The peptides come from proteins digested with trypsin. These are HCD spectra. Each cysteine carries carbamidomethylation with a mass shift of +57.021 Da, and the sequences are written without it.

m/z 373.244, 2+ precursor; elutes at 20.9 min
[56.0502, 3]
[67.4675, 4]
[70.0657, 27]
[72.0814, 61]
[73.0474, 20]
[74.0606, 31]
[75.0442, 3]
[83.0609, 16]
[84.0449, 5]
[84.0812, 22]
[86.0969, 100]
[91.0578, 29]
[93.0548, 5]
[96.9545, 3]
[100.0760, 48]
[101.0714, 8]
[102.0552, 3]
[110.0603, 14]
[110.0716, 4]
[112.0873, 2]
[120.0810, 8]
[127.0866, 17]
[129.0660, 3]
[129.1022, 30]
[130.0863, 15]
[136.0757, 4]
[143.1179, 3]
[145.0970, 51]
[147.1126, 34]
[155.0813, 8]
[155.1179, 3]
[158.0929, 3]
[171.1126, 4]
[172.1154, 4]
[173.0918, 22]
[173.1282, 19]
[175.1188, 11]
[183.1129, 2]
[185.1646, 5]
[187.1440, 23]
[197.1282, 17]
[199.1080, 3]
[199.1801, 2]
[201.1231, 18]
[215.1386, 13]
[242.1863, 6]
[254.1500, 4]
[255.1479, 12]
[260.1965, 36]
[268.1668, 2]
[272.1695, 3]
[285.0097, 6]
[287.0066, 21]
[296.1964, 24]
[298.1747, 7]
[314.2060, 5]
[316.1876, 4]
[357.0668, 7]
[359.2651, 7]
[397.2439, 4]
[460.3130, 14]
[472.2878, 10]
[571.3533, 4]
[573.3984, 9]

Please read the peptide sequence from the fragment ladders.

Precursor record: m/z 373.244 | charge 2+ | neutral mass 744.473 Da.

From a start of water plus a proton (19.018), the y ions read from the C-terminal end:
y1 147.1126: +128.0948 = K
y2 260.1965: +113.0839 = L/I
y3 359.2651: +99.0686 = V
y4 460.3130: +101.0479 = T
y5 573.3984: +113.0854 = L/I
From the end of the y ladder to the whole peptide (MH+): 172.08 = a gap that could be A + T

Combined: <gap 172.08>LTVLK. These steps give only the mass of each gap. Read L as L or I.

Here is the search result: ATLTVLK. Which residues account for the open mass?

172.08 Da is AT, whose residues add up to 172.085.
Whole peptide: calculated 744.475 Da, measured 744.473.

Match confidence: high, 95%
Identified fragments: 72.0814 [Imm-V], 74.0606 [Imm-T], 84.0812 [Imm-K-NH3], 86.0969 [Imm-L/I], 129.1022 [y1-H2O], 130.0863 [y1-NH3], 145.0970 [a2], 147.1126 [y1], 155.0813 [b2-H2O], 173.0918 [b2], 242.1863 [y2-H2O], 260.1965 [y2], 268.1668 [b3-H2O], 296.1964 [int. LTV-H2O], 298.1747 [int. TLT-H2O], 314.2060 [int. LTV], 316.1876 [int. TLT], 359.2651 [y3], 460.3130 [y4], 573.3984 [y5]